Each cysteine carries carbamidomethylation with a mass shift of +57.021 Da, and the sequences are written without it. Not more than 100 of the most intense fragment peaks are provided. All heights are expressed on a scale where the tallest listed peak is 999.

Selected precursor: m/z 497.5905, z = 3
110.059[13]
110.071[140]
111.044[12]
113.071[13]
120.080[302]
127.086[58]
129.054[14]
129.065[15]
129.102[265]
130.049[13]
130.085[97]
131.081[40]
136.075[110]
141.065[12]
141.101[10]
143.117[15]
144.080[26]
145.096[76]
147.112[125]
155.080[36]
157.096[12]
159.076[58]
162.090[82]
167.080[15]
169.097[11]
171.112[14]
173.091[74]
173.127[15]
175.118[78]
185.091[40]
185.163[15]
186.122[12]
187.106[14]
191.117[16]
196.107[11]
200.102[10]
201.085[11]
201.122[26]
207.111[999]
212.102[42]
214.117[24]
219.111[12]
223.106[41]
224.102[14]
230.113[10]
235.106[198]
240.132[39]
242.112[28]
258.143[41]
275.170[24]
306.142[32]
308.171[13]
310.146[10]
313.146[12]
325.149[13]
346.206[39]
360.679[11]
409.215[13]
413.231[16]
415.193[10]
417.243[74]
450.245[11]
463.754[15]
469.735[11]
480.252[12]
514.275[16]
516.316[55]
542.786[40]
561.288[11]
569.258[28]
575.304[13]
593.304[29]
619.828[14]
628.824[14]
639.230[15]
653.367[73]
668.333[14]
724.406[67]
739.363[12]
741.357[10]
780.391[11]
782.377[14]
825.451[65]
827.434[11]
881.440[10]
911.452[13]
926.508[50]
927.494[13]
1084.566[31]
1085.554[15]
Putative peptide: SFATGTTTAHVAAQK
Assignment confidence: 99%
Competing matches: none in contention
Modified residues: none; Molecular formula: C64H103N19O22; Intensity explained: 76%; Bond coverage: 13 of 14; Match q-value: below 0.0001; Protein match: Uncharacterized protein (PTTT1_LOCUS36198, A0A8J9X691); Location: 193-207; Observed mass: 1489.750 Da; Order not shown by the fragments: S1-F2
Fragment annotation: a2 (207.111); F immonium (120.080); y1-H2O (129.102); b2 (235.106); H immonium (110.071); y1 (147.112); y1-NH3 (130.085); int. AT-CO (145.096); int. AT (173.091); y4 (417.243); y6 (653.367); y7 (724.406); y8 (825.451); int. TG (159.076); y5 (516.316); y9 (926.508); int. ATG-H2O (212.102); y2-NH3 (258.143); int. TG-CO (131.081); y11^2 (542.786); y3 (346.206); int. AT-H2O (155.080); b3 (306.142); y11 (1084.566); y12^2 (593.304); y2 (275.170); int. FA-CO (191.117); y8^2 (413.231); y10^2 (514.275); y9^2 (463.754); int. VA-CO (143.117); int. VA (171.112); y13-H2O^2 (619.828); y13^2 (628.824); int. TAHV (409.215); int. AHV (308.171); int. TG-H2O (141.065); int. FA (219.111); int. TAH (310.146); int. ATG (230.113); int. AQ (200.102)

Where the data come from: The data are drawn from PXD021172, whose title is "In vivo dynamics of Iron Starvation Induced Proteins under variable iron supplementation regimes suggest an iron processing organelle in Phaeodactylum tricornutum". This one is from Phaeodactylum tricornutum. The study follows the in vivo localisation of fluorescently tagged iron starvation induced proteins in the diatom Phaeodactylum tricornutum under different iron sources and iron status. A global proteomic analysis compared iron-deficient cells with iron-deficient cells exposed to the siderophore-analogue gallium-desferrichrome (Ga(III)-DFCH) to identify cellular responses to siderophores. Experimental condition: material: cells. Digest: trypsin. Recorded on Q Exactive Plus.